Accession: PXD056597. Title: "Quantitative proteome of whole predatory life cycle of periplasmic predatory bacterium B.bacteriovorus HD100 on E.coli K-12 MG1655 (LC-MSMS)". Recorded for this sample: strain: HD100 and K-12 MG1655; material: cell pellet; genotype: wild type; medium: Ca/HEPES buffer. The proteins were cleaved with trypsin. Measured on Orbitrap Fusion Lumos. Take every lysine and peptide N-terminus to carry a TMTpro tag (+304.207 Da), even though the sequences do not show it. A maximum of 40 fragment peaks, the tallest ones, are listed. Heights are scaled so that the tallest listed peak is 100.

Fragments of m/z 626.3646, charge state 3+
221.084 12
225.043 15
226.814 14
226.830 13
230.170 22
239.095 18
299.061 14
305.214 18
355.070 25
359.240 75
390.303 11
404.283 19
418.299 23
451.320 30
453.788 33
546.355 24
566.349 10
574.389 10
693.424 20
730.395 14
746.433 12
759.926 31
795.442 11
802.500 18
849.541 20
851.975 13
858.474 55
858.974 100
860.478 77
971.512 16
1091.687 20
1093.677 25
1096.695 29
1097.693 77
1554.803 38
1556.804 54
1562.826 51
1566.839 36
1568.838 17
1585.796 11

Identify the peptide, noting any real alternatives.
LQFYDKDALR
Match confidence: 0.99
Other possibilities: none

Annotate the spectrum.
[(359.240, "y_3+"), (453.788, "y_5++"), (730.395, "y_9++"), (418.299, "b_1+"), (546.355, "b_2+"), (693.424, "b_3+"), (971.512, "b_5+"), (759.926, "b_7++"), (795.442, "b_8++"), (390.303, "a_1+"), (305.214, "intact tag")]

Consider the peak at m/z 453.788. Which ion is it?
It is y_5++ at m/z 453.788: the last 5 residues (KDALR), charge 2+.

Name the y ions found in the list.
y3, y5 and y9.

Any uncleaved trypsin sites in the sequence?
1 in total, after K6.